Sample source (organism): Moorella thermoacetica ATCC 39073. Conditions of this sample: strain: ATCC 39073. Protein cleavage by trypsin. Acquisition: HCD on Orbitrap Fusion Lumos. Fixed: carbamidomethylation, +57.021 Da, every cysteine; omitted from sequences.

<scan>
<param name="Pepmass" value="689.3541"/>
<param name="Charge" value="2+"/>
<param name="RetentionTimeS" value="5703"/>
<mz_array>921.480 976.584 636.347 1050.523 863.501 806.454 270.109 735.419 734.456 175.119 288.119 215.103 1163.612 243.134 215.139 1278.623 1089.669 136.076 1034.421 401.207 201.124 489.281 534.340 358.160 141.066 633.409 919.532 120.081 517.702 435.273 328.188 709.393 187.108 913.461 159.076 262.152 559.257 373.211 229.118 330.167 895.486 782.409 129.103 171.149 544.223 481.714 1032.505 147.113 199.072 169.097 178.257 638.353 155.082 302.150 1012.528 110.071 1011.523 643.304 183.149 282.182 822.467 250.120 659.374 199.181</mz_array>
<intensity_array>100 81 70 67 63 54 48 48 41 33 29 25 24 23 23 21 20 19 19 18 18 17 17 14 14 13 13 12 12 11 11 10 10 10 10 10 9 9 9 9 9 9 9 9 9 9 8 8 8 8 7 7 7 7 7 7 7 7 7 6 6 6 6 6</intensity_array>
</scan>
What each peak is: 175.119 = y(1); 262.152 = y(2); 489.281 = y(4); 636.347 = y(5); 735.419 = y(6); 806.454 = y(7); 921.480 = y(8); 1050.523 = y(9); 1163.612 = y(10); 1278.623 = y(11); 215.103 = b(2); 328.188 = b(3); 1032.505 = y(9)-H2O; 187.108 = a(2); 201.124 = internal-IS; 215.139 = internal-LE-CO; 229.118 = internal-DL; 243.134 = internal-LE; 358.160 = internal-DLE; 120.081 = immonium F
Putative IDs:
* VDLEDAVFNISR: almost certain, 99%
Molecular formula: C60H96N16O21
Calculated monoisotopic mass: 1376.6936 Da
Precursor mass error: +0.0 ppm
Backbone bonds with an ion: 10 of 11
Order not shown by the fragments: N9-I10
Looks chimeric with: ASEILETVVFIR/2 at m/z 688.89, with 159.076 = b(2); 288.119 = b(3); 401.207 = b(4); 435.273 = y(3); 534.340 = y(4); 633.409 = y(5); 734.456 = y(6); 863.501 = y(7); 976.584 = y(8); 1089.669 = y(9)